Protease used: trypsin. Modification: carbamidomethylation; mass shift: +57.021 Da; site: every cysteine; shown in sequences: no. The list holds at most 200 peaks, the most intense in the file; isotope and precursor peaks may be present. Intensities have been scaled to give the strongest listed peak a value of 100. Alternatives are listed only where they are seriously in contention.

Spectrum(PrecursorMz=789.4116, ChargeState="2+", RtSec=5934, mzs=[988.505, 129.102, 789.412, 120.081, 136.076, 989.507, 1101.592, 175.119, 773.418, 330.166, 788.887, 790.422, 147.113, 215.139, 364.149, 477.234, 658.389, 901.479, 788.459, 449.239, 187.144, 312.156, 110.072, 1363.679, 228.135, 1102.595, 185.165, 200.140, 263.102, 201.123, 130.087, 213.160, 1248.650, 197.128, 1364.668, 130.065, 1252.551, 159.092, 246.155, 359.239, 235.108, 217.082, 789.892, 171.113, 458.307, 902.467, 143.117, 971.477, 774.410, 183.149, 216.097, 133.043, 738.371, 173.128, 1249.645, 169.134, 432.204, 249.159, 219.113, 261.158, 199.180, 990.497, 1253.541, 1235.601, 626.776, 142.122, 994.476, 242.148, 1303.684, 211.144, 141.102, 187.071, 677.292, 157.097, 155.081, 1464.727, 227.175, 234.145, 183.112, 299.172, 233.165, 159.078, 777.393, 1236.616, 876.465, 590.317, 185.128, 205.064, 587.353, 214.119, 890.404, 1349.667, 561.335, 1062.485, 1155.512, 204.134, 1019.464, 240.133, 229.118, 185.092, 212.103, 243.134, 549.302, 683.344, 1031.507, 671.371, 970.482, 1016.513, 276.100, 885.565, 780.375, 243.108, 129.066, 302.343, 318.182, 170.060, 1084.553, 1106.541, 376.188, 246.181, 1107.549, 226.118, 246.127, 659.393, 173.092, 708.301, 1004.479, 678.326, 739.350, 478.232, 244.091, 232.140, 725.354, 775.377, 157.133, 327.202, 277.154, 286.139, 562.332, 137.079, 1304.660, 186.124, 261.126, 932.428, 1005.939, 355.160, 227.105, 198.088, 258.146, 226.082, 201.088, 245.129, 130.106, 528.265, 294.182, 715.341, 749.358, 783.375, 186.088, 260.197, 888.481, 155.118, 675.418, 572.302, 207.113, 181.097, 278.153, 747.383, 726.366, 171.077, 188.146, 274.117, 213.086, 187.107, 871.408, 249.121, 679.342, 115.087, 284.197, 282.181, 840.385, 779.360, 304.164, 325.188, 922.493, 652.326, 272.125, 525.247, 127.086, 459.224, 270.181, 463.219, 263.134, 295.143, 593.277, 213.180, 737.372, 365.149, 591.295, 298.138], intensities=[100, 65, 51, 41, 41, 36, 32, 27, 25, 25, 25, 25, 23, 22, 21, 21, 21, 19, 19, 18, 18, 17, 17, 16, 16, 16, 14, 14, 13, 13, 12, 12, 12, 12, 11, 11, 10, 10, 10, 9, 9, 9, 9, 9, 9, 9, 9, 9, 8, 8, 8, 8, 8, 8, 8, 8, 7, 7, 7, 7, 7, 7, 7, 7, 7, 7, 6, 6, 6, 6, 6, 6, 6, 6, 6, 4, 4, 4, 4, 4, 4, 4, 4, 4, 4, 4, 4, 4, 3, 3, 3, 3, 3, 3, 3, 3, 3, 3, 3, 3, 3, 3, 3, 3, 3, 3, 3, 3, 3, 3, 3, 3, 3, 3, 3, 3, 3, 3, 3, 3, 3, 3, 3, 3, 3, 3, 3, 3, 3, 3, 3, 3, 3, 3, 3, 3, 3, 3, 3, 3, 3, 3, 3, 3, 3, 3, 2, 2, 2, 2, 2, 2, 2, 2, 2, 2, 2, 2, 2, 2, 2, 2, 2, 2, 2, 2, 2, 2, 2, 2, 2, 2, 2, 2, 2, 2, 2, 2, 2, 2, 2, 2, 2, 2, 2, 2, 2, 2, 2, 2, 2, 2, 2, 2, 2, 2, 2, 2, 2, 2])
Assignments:
  988.505 y9
  789.412 prec++
  120.081 imm(F)
  989.507 y9 isotope
  1101.592 y10
  175.119 y1
  773.418 y7
  330.166 b3
  215.139 b2
  364.149 internal TDF
  477.234 b4
  658.389 y6
  901.479 y8
  449.239 a4
  187.144 a2
  312.156 b3-H2O
  1363.679 y12
  1102.595 y10 isotope
  185.165 internal VI-CO
  263.102 internal DF
  201.123 internal LS
  213.160 internal VI
  1248.650 y11
  197.128 b2-H2O
  246.155 y2
  359.239 y3
  235.108 internal DF-CO
  217.082 internal TD
  458.307 y4
  971.477 y9-NH3
  216.097 internal SQ
  173.128 internal LS-CO
  1249.645 y11 isotope
  261.158 internal FL
  187.071 internal DA
  1464.727 y13
  183.112 internal LS-H2O
  233.165 internal FL-CO
  159.078 internal DA-CO
  590.317 b5
  185.128 internal IA
  587.353 y5
  229.118 internal EV
  970.482 y9-H2O
  1084.553 y10-NH3
  376.188 internal DFL
  659.393 y6 isotope
  173.092 internal AE-CO
  244.091 internal QD
  157.133 internal IA-CO
  198.088 internal SQ-H2O
  201.088 internal AE
  572.302 b5-H2O
  188.146 a2 isotope
  284.197 internal VIA
  459.224 b4-H2O
  463.219 internal DFLS
  365.149 internal TDF isotope
Candidate sequences:
1. ITDFLSQDAEVIAR (0.99)
Modified residues: none
Mass error: -0.7 ppm
Intensity explained: 50%
Bond coverage: 13 of 13
Measured neutral mass: 1576.809 Da